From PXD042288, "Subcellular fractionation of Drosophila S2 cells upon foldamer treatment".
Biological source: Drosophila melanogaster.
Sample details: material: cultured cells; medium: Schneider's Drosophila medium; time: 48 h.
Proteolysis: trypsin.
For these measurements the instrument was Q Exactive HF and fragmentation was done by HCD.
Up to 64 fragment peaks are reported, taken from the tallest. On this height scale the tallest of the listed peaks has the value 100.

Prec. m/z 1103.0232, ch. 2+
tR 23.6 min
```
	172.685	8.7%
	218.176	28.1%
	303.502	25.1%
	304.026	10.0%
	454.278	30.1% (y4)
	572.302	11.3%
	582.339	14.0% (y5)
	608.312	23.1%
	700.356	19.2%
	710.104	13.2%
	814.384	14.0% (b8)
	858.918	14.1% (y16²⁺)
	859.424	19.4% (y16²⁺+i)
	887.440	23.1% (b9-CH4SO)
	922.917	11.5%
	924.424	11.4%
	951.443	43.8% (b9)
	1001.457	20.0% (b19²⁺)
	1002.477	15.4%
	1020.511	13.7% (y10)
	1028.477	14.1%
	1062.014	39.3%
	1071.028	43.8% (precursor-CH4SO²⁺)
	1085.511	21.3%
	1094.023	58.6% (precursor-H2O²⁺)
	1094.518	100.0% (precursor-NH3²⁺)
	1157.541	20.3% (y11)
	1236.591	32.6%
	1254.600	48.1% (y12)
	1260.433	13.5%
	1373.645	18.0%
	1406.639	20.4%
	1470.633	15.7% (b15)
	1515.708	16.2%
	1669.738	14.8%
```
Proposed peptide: GVAM[+15.9949]NPVEHPHGGGNH[+15.9949]QHIGK
ID confidence: 35%
Other contenders: something else (65%)
Precursor neutral mass: 2204.032 Da